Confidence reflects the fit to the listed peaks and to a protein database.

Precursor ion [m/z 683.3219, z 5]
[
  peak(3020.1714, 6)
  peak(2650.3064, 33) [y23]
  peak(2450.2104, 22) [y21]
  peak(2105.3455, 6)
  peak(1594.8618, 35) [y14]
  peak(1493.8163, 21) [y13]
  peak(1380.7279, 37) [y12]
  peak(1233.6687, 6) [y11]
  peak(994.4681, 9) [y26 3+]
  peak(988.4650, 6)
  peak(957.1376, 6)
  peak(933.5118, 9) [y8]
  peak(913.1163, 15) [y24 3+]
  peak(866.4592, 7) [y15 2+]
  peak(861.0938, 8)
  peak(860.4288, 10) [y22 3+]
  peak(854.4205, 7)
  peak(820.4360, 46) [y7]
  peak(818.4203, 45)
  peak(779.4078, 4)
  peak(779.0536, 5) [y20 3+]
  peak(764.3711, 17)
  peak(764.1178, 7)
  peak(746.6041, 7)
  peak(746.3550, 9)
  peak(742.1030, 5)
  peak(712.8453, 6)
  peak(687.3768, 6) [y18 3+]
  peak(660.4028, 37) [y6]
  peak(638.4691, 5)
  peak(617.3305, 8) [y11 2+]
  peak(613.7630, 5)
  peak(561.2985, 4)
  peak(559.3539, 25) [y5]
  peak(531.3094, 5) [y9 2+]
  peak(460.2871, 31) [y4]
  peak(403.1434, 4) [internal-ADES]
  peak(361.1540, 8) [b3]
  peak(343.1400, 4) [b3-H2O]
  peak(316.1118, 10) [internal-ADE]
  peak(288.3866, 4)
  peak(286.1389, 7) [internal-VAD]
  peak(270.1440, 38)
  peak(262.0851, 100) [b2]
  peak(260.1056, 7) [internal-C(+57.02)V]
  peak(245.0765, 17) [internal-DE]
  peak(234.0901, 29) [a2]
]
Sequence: TC(+57.02)VADESAEN(+0.98)C(+57.02)DKSLHTLFGDKLC(+57.02)TVATLR, probable, 85%
PTMs: carbamidomethylation on C2, deamidation on N10, carbamidomethylation on C11 and carbamidomethylation on C24
Formula: C141H230N40O52S3
Share of listed intensity explained: 74%
Cleavages seen: 20 of 29
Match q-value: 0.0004
Stretches of unproven order: T1-C2, D5-E6, C11-D12, K13-L15, G20-D21, A27-R30

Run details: Organism: Homo sapiens. Recorded for this sample: material: cerebrospinal fluid. Digestion: trypsin. The measurements were made on Q Exactive. Fragment peaks have been charge-reduced to 1+ wherever their charge could be determined.